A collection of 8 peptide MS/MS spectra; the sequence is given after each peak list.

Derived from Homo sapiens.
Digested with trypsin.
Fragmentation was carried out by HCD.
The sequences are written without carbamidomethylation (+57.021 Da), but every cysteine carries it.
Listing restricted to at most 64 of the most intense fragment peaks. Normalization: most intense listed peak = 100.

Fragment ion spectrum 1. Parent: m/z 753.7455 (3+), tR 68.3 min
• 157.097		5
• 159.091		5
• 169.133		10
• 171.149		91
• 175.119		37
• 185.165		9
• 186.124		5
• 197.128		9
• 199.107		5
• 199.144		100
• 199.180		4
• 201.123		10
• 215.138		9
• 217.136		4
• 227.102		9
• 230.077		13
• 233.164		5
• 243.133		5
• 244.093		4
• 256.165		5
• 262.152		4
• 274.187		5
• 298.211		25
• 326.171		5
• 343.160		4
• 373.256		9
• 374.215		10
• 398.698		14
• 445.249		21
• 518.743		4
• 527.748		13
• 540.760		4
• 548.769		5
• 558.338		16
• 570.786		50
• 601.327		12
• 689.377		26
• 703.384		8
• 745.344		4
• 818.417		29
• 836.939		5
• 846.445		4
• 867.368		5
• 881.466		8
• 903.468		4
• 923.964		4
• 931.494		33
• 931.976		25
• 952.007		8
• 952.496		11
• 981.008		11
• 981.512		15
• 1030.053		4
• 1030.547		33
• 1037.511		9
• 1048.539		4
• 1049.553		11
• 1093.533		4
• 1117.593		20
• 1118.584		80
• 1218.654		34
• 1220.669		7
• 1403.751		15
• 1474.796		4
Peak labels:
y1 +R: 175.119
y3 +QA: 374.215
y4 +A: 445.249
y5 +I: 558.338
y6 +M: 689.377
y7 +E: 818.417
y8 +L: 931.494
y10 +SV: 1117.593
y11 +T: 1218.654
y13 +GK: 1403.751
y14 +A: 1474.796
y19^2+: 981.008
y20^2+ +V: 1030.547
b2 +VV: 199.144
b3 +V: 298.211
y11-NH3^2+: 601.327
y16-NH3^2+: 836.939
a2: 171.149
internal VG: 157.097
internal GK: 186.124
internal LE-CO: 215.138
internal LE: 243.133
internal DQ: 244.093
internal VVG: 256.165
y19^2+ iso1: 981.512
Likeliest peptide: VVVVGDQSAGKTSVLEMIAQAR selected as M+1
How sure: 90%
Backbone bonds with an ion: 13 of 21

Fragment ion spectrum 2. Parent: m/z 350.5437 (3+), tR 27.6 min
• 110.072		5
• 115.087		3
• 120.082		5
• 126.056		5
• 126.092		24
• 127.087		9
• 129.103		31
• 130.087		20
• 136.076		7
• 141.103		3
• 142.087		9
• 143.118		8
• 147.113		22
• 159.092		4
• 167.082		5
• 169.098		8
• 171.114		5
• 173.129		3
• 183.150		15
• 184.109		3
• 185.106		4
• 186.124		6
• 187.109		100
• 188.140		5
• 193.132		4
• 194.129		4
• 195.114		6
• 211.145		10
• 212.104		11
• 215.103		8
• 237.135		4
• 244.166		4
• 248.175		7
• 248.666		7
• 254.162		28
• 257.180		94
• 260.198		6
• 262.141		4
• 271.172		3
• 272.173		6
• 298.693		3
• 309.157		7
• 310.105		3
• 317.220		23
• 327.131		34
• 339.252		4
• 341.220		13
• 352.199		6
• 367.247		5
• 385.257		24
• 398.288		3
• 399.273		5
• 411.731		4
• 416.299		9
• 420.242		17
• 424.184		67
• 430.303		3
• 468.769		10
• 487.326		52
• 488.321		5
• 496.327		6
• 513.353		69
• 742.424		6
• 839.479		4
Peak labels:
y1 +K: 147.113
y2 +I: 260.198
y3 +R: 416.299
y4 +P: 513.353
y4^2+: 257.180
y6 +ND: 742.424
y7 +P: 839.479
y7^2+: 420.242
y8^2+ +P: 468.769
b2 +IP: 211.145
y1-H2O: 129.103
y1-NH3: 130.087
y3-H2O: 398.288
y3-NH3: 399.273
y4-NH3: 496.327
y4-NH3^2+: 248.666
y7-NH3^2+: 411.731
b2-H2O: 193.132
a2: 183.150
internal PPN: 309.157
internal PND: 327.131
internal PRI: 367.247
internal PPND: 424.184
Likeliest peptide: IPPNDPRIK
How sure: 99%
Backbone bonds with an ion: 7 of 8

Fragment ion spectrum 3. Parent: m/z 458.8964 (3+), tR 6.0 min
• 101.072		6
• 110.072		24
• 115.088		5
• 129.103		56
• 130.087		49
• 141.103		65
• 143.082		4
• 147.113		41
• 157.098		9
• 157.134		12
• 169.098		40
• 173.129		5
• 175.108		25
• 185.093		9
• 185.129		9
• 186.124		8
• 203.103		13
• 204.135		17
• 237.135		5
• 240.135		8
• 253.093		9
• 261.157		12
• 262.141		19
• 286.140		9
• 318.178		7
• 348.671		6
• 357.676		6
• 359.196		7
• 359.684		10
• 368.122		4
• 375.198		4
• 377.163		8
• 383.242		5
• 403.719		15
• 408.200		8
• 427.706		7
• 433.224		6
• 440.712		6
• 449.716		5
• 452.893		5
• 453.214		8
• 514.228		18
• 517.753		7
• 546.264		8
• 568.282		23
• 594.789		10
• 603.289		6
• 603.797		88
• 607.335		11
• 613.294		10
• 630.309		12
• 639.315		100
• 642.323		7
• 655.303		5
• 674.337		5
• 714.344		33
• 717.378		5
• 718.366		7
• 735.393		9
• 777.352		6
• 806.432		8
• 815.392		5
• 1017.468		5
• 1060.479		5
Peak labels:
y1 +K: 147.113
y2 +G: 204.135
y3 +G: 261.157
y4 +G: 318.178
y5 +G: 375.198
y8 +GGG: 546.264
y9 +G: 603.289
y11 +SS: 777.352
y13^2+ +TR: 517.753
y14^2+ +T: 568.282
y15^2+ +A: 603.797
y16^2+ +A: 639.315
b2 +PA: 169.098
b3 +A: 240.135
y1-H2O: 129.103
y1-NH3: 130.087
y2-H2O: 186.124
y13-NH3: 1017.468
y15-H2O^2+: 594.789
y16-H2O^2+: 630.309
a2: 141.103
precursor-H2O^3+: 452.893
internal AA-CO: 115.088
internal AA: 143.082
internal TT-CO: 175.108
internal TT-H2O: 185.093
internal TT: 203.103
Likeliest peptide: PAATTRSSGGGGGGGGK
How sure: 99%
Backbone bonds with an ion: 12 of 16

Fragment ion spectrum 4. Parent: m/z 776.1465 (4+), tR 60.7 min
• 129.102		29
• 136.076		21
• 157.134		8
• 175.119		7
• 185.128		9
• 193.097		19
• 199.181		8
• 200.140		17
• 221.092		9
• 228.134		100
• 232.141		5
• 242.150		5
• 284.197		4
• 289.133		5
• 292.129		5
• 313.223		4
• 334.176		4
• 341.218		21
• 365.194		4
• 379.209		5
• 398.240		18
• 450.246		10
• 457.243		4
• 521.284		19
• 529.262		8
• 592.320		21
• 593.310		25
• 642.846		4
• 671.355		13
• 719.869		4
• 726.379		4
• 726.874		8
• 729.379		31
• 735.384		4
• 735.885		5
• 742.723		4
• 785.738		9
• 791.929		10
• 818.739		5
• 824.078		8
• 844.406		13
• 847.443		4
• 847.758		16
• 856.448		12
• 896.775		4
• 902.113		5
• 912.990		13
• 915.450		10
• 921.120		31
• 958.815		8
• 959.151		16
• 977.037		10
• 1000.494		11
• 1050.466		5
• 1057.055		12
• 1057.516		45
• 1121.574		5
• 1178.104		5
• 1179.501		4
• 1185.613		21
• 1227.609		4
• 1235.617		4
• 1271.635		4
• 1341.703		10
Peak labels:
y1 +R: 175.119
y2 +G: 232.141
y3 +F: 379.209
y4 +A: 450.246
y5 +A: 521.284
y6 +A: 592.320
y7 +H: 729.379
y7^2+: 365.194
y8 +D: 844.406
y10 +GV: 1000.494
y11 +G: 1057.516
y11^2+: 529.262
y12 +K: 1185.613
y12^2+: 593.310
y13^2+ +V: 642.846
y14 +G: 1341.703
y14^2+: 671.355
y15^2+ +Q: 735.384
y16^2+ +L: 791.929
y17^2+ +E: 856.448
y18^2+ +L: 912.990
y19^2+ +K: 977.037
y20^2+ +C: 1057.055
y22^2+ +NQ: 1178.104
y22^3+: 785.738
y23^2+ +D: 1235.617
y23^3+: 824.078
y24^3+ +A: 847.758
y25^3+ +Y: 902.113
y26^3+ +G: 921.120
y27^3+ +L: 958.815
b2 +(carb)-AL: 228.134
b3 +L: 341.218
b4 +G: 398.240
y15-H2O^2+: 726.379
y15-NH3^2+: 726.874
y17-H2O^2+: 847.443
a2: 200.140
a3: 313.223
internal GY-CO: 193.097
internal GY: 221.092
internal LQ: 242.150
internal LLG: 284.197
internal CK: 289.133
internal GYA: 292.129
internal LGY: 334.176
Y immonium: 136.076
y15^2+ iso1: 735.885
y27^3+ iso1: 959.151
Likeliest peptide: (carb)-ALLGYADNQCKLELQGVKGGVDHAAAFGR
How sure: 99%
Backbone bonds with an ion: 25 of 28

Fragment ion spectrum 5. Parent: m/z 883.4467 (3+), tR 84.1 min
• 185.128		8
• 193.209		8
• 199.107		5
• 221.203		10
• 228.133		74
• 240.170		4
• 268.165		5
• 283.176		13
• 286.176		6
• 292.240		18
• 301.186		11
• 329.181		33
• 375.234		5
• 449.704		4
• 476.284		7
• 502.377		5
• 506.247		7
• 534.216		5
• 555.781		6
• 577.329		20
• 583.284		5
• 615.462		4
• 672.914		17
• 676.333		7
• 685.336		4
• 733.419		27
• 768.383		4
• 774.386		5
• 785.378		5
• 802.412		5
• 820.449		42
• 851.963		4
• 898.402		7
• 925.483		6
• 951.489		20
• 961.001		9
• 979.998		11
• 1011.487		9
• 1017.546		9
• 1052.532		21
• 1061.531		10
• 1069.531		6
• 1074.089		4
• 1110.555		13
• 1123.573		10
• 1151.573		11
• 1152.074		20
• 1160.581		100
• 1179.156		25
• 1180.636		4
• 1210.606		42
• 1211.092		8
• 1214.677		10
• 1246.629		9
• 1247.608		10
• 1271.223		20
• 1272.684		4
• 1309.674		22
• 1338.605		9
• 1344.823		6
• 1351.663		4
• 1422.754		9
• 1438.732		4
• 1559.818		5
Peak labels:
y3 +SLR: 375.234
y4 +T: 476.284
y5 +T: 577.329
y7 +GV: 733.419
y8 +S: 820.449
y9 +M: 951.489
y10 +T: 1052.532
y11 +A: 1123.573
y12 +S: 1210.606
y13 +V: 1309.674
y14 +L: 1422.754
y15 +H: 1559.818
y19^2+: 979.998
y20^2+ +Y: 1061.531
y22^2+ +PT: 1160.581
y24^2+ +AT: 1246.629
b2 +(carb)-LA: 228.133
b3 +T: 329.181
b13: 1438.732
y22-H2O^2+: 1151.573
y22-NH3^2+: 1152.074
a3: 301.186
internal TP: 199.107
internal PTYGD: 534.216
Likeliest peptide: (carb)-LATPTYGDLNHLVSATMSGVTTSLR
How sure: 99%
Backbone bonds with an ion: 17 of 24

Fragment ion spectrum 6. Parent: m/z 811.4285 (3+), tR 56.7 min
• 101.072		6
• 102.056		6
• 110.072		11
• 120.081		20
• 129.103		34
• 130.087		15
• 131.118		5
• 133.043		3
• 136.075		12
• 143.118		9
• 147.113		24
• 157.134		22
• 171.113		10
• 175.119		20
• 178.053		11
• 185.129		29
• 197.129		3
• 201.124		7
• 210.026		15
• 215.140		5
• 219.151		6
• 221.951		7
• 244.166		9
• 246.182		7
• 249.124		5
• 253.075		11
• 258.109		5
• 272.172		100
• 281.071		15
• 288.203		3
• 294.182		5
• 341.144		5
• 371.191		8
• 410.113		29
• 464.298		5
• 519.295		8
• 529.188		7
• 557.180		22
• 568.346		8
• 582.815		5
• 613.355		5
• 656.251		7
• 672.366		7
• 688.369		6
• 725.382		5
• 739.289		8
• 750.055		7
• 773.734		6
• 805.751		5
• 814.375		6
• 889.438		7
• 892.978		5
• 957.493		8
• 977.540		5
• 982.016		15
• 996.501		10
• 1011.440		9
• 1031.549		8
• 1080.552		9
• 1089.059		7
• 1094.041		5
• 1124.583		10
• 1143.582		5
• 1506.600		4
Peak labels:
y1 +K: 147.113
y2 +V: 246.182
y4 +CL: 519.295
y10^2+: 582.815
y12^2+ +RE: 725.382
y16^2+: 889.438
y18^2+ +GK: 982.016
y19^2+ +V: 1031.549
y20^2+ +D: 1089.059
y21^2+ +A: 1124.583
y21^3+: 750.055
y22^3+ +A: 773.734
b2 +LA: 185.129
b4 +AD: 371.191
b19^2+: 957.493
b21^2+ +CL: 1094.041
b22^2+ +V: 1143.582
y1-H2O: 129.103
y1-NH3: 130.087
y20-NH3^2+: 1080.552
a2: 157.134
precursor-NH3^3+: 805.751
internal AAD: 258.109
E immonium: 102.056
F immonium: 120.081
C(cam) immonium: 133.043
Likeliest peptide: LAADVGKAGAEREFRGLGDCLVK
How sure: 90%
Backbone bonds with an ion: 11 of 22

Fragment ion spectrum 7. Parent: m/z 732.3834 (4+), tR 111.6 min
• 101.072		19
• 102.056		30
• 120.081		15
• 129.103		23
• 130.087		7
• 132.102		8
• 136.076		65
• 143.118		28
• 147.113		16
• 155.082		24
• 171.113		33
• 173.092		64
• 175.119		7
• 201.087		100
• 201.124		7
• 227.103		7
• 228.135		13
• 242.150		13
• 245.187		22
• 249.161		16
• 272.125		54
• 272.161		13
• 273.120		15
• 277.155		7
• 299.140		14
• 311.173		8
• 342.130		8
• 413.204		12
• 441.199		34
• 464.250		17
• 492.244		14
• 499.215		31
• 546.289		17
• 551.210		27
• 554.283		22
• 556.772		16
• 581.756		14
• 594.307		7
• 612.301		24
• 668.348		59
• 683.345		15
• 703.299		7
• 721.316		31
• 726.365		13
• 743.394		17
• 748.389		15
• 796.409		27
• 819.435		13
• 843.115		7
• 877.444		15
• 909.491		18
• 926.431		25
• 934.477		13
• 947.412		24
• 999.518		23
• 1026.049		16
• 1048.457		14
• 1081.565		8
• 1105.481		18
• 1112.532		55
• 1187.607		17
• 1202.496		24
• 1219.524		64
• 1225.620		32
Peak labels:
y1 +K: 147.113
y5: 546.289
y6 +H: 683.345
y8 +DQ: 926.431
y10 +SV: 1112.532
y10^2+: 556.772
y11 +I: 1225.620
y18^2+: 1026.049
b2 +AE: 201.087
b3 +A: 272.125
y1-H2O: 129.103
y1-NH3: 130.087
y19-NH3^2+: 1081.565
b11-NH3: 1187.607
b11-NH3^2+: 594.307
a2: 173.092
internal IS: 201.124
internal VQ: 228.135
internal QL: 242.150
internal LY-CO: 249.161
internal LY: 277.155
Q immonium: 101.072
E immonium: 102.056
Y immonium: 136.076
Likeliest peptide: AEAEALYQTKVQQLQISVDQHGDNLK
How sure: 90%
Backbone bonds with an ion: 9 of 25

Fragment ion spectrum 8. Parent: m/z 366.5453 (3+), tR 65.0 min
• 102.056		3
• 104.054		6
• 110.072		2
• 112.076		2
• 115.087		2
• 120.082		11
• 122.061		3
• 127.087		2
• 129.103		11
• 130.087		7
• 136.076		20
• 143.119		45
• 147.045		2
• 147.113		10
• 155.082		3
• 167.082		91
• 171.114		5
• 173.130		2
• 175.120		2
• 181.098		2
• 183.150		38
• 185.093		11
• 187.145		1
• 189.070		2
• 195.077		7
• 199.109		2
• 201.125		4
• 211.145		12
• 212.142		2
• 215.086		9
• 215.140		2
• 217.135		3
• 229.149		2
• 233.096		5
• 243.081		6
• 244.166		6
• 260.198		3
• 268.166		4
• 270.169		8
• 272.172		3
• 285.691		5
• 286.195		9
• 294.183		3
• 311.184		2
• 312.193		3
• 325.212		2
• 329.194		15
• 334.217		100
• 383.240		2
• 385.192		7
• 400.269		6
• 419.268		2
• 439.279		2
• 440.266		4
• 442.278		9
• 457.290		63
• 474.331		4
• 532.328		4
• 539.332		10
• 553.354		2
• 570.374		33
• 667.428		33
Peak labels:
y1 +K: 147.113
y3 +PR: 400.269
y4 +G: 457.290
y4^2+: 229.149
y5 +L: 570.374
y5^2+: 285.691
y6 +P: 667.428
y6^2+: 334.217
y8^2+ +GI: 419.268
y1-H2O: 129.103
y1-NH3: 130.087
y3-NH3: 383.240
y4-H2O: 439.279
y4-NH3: 440.266
b2-H2O: 243.081
a1: 102.056
a2: 233.096
internal GP-CO: 127.087
internal GI-CO: 143.119
internal GP: 155.082
internal GI: 171.114
internal IP-CO: 183.150
internal MG: 189.070
internal IP: 211.145
internal GIP: 268.166
internal GPR: 311.184
M immonium: 104.054
Likeliest peptide: EMGIPLGPRK
How sure: 99%
Backbone bonds with an ion: 6 of 9